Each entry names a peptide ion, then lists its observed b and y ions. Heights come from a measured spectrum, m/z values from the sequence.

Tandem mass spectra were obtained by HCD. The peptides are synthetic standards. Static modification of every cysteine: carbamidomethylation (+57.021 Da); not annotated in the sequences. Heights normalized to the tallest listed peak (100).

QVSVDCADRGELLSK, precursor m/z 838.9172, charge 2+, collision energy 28
147.11	32	y1
228.13	39	b2
234.14	100	y2
315.17	23	b3
347.23	28	y3
460.31	24	y4
529.26	9	b5
574.79	30	y10++
609.26	14	b11++
646.38	9	y6
665.81	25	b12++
725.35	56	y13++
765.86	10	b14++
774.89	25	y14++
802.48	28	y7
875.36	11	b8
1148.57	45	y10
1217.52	25	b11
1263.60	44	y11
1330.61	29	b12
1362.67	15	y12
1443.69	52	b13
1449.70	75	y13

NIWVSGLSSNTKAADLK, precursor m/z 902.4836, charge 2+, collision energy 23
147.11	12	y1
228.13	25	b2
260.20	71	y2
414.21	55	b3
513.28	26	b4
600.31	22	b5
770.42	9	b7
788.92	100	y15++
845.46	30	y16++
860.48	10	y8
947.52	8	y9
1034.55	39	y10
1204.65	26	y12
1291.69	79	y13
1390.75	23	y14
1544.77	23	b15

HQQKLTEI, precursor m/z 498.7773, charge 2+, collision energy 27
132.10	31	y1
261.14	20	y2
266.12	56	b2
368.71	46	b6++
433.23	100	b7++
522.28	28	b4
635.36	37	b5
731.43	31	y6
859.49	37	y7
865.45	20	b7

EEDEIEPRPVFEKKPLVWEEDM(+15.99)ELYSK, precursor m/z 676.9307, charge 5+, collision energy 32
147.11	39	y1
199.11	6	y3++
234.14	100	y2
255.65	3	y4++
259.09	24	b2
374.12	15	b3
393.69	11	y6++
397.21	90	y3
451.20	15	y7++
510.29	44	y4
576.29	4	b14+++
616.25	8	b5
639.33	61	y5
741.39	6	b18+++
784.40	5	b19+++
786.37	25	y6
879.45	8	y21+++
901.40	33	y7
1030.44	27	y8
1095.50	8	b9
1111.58	7	b18++
1159.48	14	y9
1345.56	5	y10

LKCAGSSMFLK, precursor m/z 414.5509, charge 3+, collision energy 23
147.11	41	y1
242.19	8	b2
260.20	24	y2
265.64	2	b5++
269.66	8	y4++
309.16	10	b6++
313.17	15	y5++
356.69	14	y6++
407.27	73	y3
491.73	10	b9++
500.73	13	y9++
530.28	27	b5
538.31	66	y4
564.78	100	y10++
617.31	16	b6
625.34	64	y5
704.34	19	b7
712.37	33	y6
769.39	19	y7
835.38	4	b8
982.45	7	b9